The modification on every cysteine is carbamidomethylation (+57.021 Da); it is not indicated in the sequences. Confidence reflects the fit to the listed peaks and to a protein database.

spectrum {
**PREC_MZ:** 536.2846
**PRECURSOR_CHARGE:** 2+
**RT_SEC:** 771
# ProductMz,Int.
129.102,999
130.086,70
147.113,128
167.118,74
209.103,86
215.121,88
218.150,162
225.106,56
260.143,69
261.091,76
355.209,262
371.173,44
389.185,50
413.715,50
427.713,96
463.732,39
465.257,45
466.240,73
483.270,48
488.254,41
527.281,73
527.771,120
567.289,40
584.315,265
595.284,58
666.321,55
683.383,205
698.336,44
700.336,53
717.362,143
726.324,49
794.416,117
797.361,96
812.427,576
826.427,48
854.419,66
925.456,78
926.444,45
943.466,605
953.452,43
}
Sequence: KMEVTQHAK (0.99)
Formula: C45H78N14O14S | Theoretical neutral mass: 1070.5543 Da | Share of listed intensity explained: 88% | Protein match: 60S ribosomal protein L37a (LOC113507742, A0A7E5X1D5) | Protein positions: 28-36 | Taxon: Trichoplusia ni
Ion assignments: {"y_1-H2O+": 129.102, "y_8+": 943.466, "y_7+": 812.427, "y_5+": 584.315, "y_3+": 355.209, "y_6+": 683.383, "y_2+": 218.150, "b_6+": 717.362, "y_1+": 147.113, "precursor-NH3++": 527.771, "y_7-H2O+": 794.416, "b_7++": 427.713, "internal-HA": 209.103, "b_8+": 925.456, "internal-ME": 261.091, "precursor-H2O++": 527.281, "y_4-NH3+": 466.240, "y_1-NH3+": 130.086, "b_2+": 260.143, "b_7+": 854.419, "b_6-NH3+": 700.336, "b_3+": 389.185, "y_4+": 483.270, "a_7+": 826.427, "y_8-NH3+": 926.444, "y_4-H2O+": 465.257, "b_3-H2O+": 371.173, "b_4+": 488.254, "y_5-NH3+": 567.289}

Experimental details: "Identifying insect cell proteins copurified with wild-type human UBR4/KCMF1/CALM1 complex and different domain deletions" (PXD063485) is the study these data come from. The sample analysed here came from Trichoplusia ni. Sample details: strain: High Five cells; material: purified recombinant human UBR4/KCMF1/CALM1 complex with copurified insect proteins; extract: HisTrap affinity and size-exclusion purification. Protein digestion was performed with trypsin. The mass spectrometer used was Orbitrap Exploris 480, with HCD as the fragmentation method.